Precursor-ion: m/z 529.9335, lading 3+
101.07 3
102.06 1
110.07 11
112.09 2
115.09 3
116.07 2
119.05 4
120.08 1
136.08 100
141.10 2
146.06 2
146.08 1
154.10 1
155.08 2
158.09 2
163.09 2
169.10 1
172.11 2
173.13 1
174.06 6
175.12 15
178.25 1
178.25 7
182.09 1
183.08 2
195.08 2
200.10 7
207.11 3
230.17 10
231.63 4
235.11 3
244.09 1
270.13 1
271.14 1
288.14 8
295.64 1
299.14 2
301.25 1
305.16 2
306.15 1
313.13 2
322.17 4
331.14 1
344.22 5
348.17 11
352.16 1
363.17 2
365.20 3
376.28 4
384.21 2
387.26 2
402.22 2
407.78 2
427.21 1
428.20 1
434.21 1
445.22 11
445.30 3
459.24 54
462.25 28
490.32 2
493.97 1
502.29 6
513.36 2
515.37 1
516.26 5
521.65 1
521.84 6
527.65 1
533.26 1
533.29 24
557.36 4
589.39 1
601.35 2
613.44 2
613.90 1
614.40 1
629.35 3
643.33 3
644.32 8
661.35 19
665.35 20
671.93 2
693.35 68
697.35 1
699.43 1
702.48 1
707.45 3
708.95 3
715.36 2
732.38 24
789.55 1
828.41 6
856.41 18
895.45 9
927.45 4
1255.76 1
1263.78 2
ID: [+229.1629]-NDAYYAQAPW[+3.9949]R - 90%
PTMs: a TMT 6/10/11-plex tag on the N-terminus and oxidation to kynurenine on W10 | Calculated monoisotopic mass: 1586.7680 Da | Cleavages seen: 9 of 10 | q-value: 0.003 | Species: Desulfitobacterium hafniense | Measured neutral mass: 1586.779 Da
Marked peaks: 175.12 -> y1, 365.20 -> y2, 462.25 -> y3, 231.63 -> y3^2+, 533.29 -> y4, 661.35 -> y5, 732.38 -> y6, 895.45 -> y7, 344.22 -> b1, 459.24 -> b2, 693.35 -> b4, 856.41 -> b5, 927.45 -> b6, 158.09 -> y1-NH3, 348.17 -> y2-NH3, 445.22 -> y3-NH3, 516.26 -> y4-NH3, 644.32 -> y5-NH3, 715.36 -> y6-NH3, 502.29 -> a3, 665.35 -> a4, 828.41 -> a5, 141.10 -> internal AP-CO, 169.10 -> internal AP, 172.11 -> internal AQ-CO, 200.10 -> internal AQ, 207.11 -> internal AY-CO, 235.11 -> internal AY, 271.14 -> internal AQA, 288.14 -> internal PW[+3.9949], 363.17 -> internal YAQ, 434.21 -> internal YAQA, 101.07 -> imm(Q), 112.09 -> imm(R-NH3), 136.08 -> imm(Y), 230.17 -> intact tag

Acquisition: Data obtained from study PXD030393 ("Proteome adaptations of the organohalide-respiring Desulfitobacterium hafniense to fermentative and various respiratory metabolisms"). Sample from Desulfitobacterium hafniense DCB-2. Experimental condition: strain: DCB-2; material: cells; extract: OFF-Gel peptide fraction; fraction: 08. The protein sample was treated with trypsin for digestion. The mass spectrometer used was Orbitrap Fusion Lumos, with HCD as the fragmentation method.